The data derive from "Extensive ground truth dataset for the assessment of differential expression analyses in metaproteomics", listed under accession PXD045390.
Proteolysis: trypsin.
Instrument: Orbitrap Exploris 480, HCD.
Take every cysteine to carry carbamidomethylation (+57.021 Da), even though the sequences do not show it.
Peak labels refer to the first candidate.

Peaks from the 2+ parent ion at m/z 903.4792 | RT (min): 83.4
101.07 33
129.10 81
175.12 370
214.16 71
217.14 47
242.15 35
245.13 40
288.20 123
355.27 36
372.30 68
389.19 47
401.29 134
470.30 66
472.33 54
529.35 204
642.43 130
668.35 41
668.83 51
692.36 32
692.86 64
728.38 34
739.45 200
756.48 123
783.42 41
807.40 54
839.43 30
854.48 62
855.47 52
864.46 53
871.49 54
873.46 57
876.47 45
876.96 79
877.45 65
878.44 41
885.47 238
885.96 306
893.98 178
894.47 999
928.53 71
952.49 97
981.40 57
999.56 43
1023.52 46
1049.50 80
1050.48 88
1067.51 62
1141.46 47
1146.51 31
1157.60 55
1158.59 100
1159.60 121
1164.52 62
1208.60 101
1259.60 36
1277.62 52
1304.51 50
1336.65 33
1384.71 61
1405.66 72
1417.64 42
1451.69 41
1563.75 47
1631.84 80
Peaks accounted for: none
Best hit: none found